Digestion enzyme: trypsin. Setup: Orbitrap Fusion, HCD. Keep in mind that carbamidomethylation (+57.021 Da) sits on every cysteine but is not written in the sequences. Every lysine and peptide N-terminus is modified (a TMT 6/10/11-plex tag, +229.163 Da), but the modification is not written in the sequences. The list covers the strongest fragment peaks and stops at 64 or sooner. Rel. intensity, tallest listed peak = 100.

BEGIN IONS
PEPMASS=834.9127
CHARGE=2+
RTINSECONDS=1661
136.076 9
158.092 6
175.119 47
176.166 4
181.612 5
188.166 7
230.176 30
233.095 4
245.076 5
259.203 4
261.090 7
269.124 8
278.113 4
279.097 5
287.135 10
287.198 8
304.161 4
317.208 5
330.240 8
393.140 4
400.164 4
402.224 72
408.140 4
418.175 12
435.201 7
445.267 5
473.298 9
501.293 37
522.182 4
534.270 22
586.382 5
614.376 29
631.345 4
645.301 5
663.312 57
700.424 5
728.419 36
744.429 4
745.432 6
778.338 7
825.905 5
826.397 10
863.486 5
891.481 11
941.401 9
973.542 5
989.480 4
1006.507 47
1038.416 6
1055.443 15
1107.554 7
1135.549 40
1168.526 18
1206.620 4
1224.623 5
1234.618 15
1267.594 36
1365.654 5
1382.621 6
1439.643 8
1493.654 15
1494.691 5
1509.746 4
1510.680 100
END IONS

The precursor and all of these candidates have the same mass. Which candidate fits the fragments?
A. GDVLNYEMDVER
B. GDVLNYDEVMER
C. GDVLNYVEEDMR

Answer: B, GDVLNYDEVMER. b and y ions matched: 15 for A, 20 for B and 13 for C.

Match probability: 99%
Explained peaks: 663.312 (y5), 1006.507 (b7), 175.119 (y1), 1135.549 (b8), 501.293 (b3), 728.419 (b5), 1267.594 (y10), 614.376 (b4), 534.270 (y4), 1168.526 (y9), 1055.443 (y8), 1234.618 (b9), 418.175 (y3-NH3), 891.481 (b6), 826.397 (p-NH3++), 287.135 (y2-NH3), 136.076 (immonium Y), 941.401 (y7), 473.298 (a3), 1107.554 (a8), 261.090 (internal ME), 778.338 (y6), 435.201 (y3), 158.092 (y1-NH3), 1382.621 (y11), 1038.416 (y8-NH3), 279.097 (internal YD), 863.486 (a6), 645.301 (y5-H2O), 1494.691 (b11), 245.076 (internal DE), 825.905 (p-H2O++), 1365.654 (b10), 408.140 (internal YDE), 278.113 (internal NY), 304.161 (y2), 522.182 (internal NYDE), 989.480 (b7-NH3), 393.140 (internal NYD), 1206.620 (a9), 233.095 (internal ME-CO)